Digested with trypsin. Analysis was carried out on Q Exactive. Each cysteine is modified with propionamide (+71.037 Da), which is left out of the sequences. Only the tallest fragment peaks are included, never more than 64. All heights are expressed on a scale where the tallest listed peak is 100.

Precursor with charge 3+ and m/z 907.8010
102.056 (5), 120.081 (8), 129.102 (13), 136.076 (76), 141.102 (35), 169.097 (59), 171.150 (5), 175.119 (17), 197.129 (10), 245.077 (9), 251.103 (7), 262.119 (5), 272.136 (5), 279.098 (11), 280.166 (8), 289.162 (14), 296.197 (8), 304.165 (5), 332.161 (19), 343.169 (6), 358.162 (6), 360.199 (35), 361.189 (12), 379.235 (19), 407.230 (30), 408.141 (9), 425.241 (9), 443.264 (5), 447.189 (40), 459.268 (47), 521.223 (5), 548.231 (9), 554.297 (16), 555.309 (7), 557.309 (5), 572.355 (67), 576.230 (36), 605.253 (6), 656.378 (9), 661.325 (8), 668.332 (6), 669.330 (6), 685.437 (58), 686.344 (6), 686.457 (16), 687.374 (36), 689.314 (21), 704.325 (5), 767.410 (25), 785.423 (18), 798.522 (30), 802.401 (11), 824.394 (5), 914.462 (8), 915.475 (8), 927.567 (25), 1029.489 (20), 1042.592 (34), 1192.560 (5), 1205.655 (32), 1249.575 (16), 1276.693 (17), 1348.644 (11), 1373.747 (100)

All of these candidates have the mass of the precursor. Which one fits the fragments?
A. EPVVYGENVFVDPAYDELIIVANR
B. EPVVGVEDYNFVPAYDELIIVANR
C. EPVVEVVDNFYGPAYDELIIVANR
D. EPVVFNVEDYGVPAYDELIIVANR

EPVVFNVEDYGVPAYDELIIVANR, option D. Per candidate, the matched b and y ions number 15 for A, 16 for B, 15 for C and 20 for D.

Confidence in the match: near certain
Identified fragments:
ion	m/z
a1	102.06
immonium F	120.08
immonium Y	136.08
PA-CO internal	141.10
PA internal	169.10
y1	175.12
PV internal	197.13
ED internal	245.08
DY-CO internal	251.10
FN internal	262.12
y2-NH3	272.14
DY internal	279.10
y2	289.16
PVV internal	296.20
PAY internal	332.16
y3-NH3	343.17
DEL internal	358.16
y3	360.20
VFN internal	361.19
b4-H2O	407.23
EDY internal	408.14
b4	425.24
PVVF internal	443.26
PAYD internal	447.19
y4	459.27
YDEL internal	521.22
b5-H2O	554.30
PVVFN internal	557.31
y5	572.36
PAYDE internal	576.23
PVVFNV internal	656.38
b6-NH3	669.33
y6	685.44
y12^2+	687.37
PAYDEL internal	689.31
b7-H2O	767.41
b7	785.42
y7	798.52
b8	914.46
y8	927.57
b9	1029.49
y9	1042.59
b10	1192.56
y10	1205.66
b11	1249.58
y11	1276.69
b12	1348.64
y12	1373.75